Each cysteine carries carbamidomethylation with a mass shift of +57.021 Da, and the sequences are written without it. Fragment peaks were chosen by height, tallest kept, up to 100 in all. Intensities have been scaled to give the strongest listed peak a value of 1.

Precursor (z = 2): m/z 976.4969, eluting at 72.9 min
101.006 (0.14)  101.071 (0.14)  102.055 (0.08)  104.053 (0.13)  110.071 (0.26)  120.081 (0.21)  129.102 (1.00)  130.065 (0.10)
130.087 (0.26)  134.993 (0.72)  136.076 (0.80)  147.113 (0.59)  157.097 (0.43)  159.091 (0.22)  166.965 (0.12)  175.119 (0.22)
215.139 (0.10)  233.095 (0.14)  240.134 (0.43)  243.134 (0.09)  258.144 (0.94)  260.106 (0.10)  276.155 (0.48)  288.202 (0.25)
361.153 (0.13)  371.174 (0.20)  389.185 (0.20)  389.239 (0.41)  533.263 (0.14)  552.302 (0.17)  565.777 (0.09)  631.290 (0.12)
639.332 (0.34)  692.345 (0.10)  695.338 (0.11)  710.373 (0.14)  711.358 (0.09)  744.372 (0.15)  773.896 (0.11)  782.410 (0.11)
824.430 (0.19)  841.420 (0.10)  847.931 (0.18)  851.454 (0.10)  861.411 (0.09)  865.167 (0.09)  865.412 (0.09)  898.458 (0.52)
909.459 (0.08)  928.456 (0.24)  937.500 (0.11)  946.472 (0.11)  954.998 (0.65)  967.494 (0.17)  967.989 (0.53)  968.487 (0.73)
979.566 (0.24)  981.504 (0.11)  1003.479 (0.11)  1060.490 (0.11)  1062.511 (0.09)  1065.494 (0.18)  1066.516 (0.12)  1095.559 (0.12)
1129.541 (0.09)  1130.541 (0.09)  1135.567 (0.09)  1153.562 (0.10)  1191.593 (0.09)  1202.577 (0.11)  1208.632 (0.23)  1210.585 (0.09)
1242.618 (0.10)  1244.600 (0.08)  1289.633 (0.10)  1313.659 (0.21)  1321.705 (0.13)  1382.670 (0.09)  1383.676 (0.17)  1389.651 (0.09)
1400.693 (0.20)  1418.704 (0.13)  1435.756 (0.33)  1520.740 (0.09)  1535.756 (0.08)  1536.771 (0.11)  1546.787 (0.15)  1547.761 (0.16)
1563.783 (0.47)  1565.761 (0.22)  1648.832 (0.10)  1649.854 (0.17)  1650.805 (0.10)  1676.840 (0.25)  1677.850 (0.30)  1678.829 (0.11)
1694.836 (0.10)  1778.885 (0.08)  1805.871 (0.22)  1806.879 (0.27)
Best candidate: (+43.01)-ITMQNLNDRLASYLEK - 99%
Molecular formula: C83H138N24O28S
Bonds covered: 14 of 15
Protein match: Keratin, type I cytoskeletal 13 (KRT13, P13646)
Protein's organism: Homo sapiens
Order not fixed by the main ion series: N7-D8
Annotated peaks: [(101.071, "Imm-Q"), (102.055, "Imm-E"), (104.053, "Imm-M"), (129.102, "a1"), (130.087, "y1-NH3"), (136.076, "Imm-Y"), (147.113, "y1"), (157.097, "b1"), (215.139, "internal LE-CO"), (233.095, "internal TM"), (240.134, "b2-H2O"), (243.134, "internal LE"), (258.144, "b2"), (260.106, "internal MQ"), (276.155, "y2"), (361.153, "internal TMQ"), (371.174, "b3-H2O"), (389.185, "b3"), (389.239, "y3"), (552.302, "y4"), (631.290, "b5"), (639.332, "y5"), (692.345, "b12-NH3 2+"), (710.373, "y6"), (744.372, "b6"), (773.896, "y13-NH3 2+"), (782.410, "y13 2+"), (847.931, "y14 2+"), (898.458, "y15 2+"), (967.494, "p-H2O 2+"), (967.989, "p-NH3 2+"), (968.487, "p-NH3 2+ M+1"), (979.566, "y8"), (1129.541, "b9"), (1130.541, "b9 M+1"), (1191.593, "y10-NH3"), (1208.632, "y10"), (1242.618, "b10"), (1313.659, "b11"), (1321.705, "y11"), (1382.670, "b12-H2O"), (1383.676, "b12-NH3"), (1400.693, "b12"), (1435.756, "y12"), (1546.787, "y13-NH3"), (1676.840, "b14"), (1677.850, "b14 M+1"), (1694.836, "y14"), (1778.885, "y15-NH3"), (1805.871, "b15"), (1806.879, "b15 M+1")]

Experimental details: Sample organism: Homo sapiens. Recorded for this sample: run type: fraction series; material: ureter tissue; clinical group: healthy; extract: whole tissue protein extract, OFFGel isoelectric focusing prefractionation, tryptic digest; method: Q Exactive, 120 min reversed-phase gradient, DDA; fraction: OFFGel fraction 3. Digestion protease: trypsin. Peptide fragmentation: HCD.